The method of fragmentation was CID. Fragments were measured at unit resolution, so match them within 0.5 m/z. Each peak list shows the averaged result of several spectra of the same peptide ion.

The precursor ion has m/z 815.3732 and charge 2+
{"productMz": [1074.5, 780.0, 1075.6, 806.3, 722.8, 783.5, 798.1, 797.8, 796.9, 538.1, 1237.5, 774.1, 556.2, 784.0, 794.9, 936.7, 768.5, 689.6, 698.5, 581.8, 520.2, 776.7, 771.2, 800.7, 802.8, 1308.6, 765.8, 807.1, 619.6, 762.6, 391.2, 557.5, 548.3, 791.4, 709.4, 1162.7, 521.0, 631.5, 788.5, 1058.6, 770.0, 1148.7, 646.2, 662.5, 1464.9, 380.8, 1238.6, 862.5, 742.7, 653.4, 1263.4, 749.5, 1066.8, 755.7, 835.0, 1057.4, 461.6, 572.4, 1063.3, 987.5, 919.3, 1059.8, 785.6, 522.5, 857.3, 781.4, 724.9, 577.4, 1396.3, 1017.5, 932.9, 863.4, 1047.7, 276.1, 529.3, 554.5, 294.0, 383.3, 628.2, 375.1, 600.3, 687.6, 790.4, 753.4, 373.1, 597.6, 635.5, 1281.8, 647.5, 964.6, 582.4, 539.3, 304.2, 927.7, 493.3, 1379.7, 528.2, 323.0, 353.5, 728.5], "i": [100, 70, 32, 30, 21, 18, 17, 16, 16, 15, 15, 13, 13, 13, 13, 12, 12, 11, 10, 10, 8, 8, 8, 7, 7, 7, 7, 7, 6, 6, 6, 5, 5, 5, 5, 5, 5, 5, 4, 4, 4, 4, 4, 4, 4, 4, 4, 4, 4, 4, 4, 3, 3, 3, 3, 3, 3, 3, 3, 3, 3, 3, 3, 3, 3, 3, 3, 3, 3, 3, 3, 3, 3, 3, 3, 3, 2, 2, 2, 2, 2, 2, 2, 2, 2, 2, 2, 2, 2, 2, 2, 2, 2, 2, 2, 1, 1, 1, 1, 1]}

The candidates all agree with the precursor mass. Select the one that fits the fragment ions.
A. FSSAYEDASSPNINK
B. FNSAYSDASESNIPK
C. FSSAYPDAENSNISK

The answer is C, FSSAYPDAENSNISK. Matches (b and y ions) = 8 for A, 5 for B and 15 for C.

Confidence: very strong
Interpreted peaks:
1074.5,y10
1075.6,y10 13C
806.3,precursor-H2O++
538.1,b5-H2O or y10++
1237.5,y11
556.2,b5
768.5,b7
698.5,y13++
1308.6,y12
548.3,y5
791.4,y7
662.5,y6
1238.6,y11 13C
862.5,y8
653.4,b6
1057.4,y10-NH3
863.4,y8 13C
294.0,a3
375.1,b4-H2O
304.2,b3-H2O